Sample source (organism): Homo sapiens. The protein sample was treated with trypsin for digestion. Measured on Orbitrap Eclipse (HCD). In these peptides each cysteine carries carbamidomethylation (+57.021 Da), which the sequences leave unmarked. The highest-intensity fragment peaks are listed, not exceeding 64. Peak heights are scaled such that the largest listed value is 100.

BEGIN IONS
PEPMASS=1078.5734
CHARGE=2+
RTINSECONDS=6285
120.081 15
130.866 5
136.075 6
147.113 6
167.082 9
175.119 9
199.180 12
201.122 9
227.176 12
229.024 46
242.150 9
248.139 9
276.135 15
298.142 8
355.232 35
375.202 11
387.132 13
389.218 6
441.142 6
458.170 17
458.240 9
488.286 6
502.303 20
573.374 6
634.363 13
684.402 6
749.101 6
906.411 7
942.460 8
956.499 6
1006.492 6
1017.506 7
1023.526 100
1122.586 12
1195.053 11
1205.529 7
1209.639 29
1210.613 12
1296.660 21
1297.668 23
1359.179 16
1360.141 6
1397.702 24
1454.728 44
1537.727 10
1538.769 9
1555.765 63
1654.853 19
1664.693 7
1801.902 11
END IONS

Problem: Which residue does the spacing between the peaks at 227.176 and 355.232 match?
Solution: Measured gap 128.056 versus residue mass 128.059: a match to glutamine (Q).

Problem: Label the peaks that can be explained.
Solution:
m/z 175.119: y1 +R
m/z 634.363: y6
m/z 1023.526: y9 +PYE
m/z 1122.586: y10 +V
m/z 1209.639: y11 +S
m/z 1296.660: y12 +S
m/z 1397.702: y13 +T
m/z 1454.728: y14 +G
m/z 1555.765: y15 +T
m/z 1654.853: y16 +V
m/z 1801.902: y17 +F
m/z 227.176: b2 +LL
m/z 355.232: b3 +Q
m/z 502.303: b4 +F
m/z 1006.492: y9-NH3
m/z 1538.769: y15-NH3
m/z 956.499: y18-H2O++
m/z 684.402: b6-H2O
m/z 1017.506: b10-NH3
m/z 199.180: a2
m/z 201.122: int VT
m/z 242.150: int LQ
m/z 248.139: int QF-CO
m/z 276.135: int QF
m/z 375.202: int QFV
m/z 389.218: int LQF
m/z 488.286: int LQFV
m/z 120.081: imm F
m/z 136.075: imm Y
m/z 1297.668: y12 iso1

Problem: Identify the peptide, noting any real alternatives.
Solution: LLQFVTGTSSVPYEGFAALR 99%

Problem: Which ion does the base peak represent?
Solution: The m/z 1023.526 peak is y9, meaning the last 9 residues (PYEGFAALR), charge 1+.